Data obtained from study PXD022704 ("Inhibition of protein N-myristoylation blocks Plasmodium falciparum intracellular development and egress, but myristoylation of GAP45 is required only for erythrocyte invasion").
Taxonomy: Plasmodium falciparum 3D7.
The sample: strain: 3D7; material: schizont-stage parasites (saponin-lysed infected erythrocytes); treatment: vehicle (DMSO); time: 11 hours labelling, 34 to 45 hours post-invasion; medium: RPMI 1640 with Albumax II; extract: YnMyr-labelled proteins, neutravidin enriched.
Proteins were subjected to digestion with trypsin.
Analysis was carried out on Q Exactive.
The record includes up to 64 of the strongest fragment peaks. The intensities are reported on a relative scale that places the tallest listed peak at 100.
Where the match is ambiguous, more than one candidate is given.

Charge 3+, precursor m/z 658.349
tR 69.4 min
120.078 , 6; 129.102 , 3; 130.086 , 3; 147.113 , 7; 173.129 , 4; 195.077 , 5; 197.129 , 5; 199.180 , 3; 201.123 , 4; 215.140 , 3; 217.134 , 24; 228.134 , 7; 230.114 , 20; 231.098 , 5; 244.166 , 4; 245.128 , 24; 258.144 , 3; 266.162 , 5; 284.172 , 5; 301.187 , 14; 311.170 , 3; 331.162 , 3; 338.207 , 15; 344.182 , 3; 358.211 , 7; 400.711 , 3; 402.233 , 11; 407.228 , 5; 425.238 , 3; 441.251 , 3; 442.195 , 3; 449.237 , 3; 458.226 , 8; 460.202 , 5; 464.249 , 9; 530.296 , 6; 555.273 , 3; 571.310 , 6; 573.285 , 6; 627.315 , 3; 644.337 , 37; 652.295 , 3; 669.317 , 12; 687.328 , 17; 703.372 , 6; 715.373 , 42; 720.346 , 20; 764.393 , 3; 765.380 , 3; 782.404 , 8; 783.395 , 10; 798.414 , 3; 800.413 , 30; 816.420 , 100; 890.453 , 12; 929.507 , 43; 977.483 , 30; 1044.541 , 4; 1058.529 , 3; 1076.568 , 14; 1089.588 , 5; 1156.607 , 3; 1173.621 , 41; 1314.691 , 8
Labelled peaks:
mz,ion
147.113,y1
244.166,y2
301.187,y3
402.233,y4
530.296,y5
644.337,y6
715.373,y7
816.420,y8
929.507,y9
1076.568,y10
1173.621,y11
230.114,b2
331.162,b3
460.202,b4
573.285,b5
687.328,b6
800.413,b7
1044.541,b9
129.102,y1-H2O
130.086,y1-NH3
627.315,y6-NH3
798.414,y8-H2O
1156.607,y11-NH3
442.195,b4-H2O
555.273,b5-H2O
669.317,b6-H2O
782.404,b7-H2O
783.395,b7-NH3
197.129,internal IT-H2O
215.140,internal IT
217.134,internal PF-CO
228.134,internal IN
231.098,internal TE
245.128,internal PF
344.182,internal TEI
358.211,internal LPF
458.226,internal TEIN
120.078,F immonium
Putative peptide: TQTEINLPFITANQTGPK - high, 99%
Mods: none
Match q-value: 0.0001
Protein: Heat shock protein 70 (PF3D7_1134000, Q8II24)
Stretches of unproven order: T1-Q2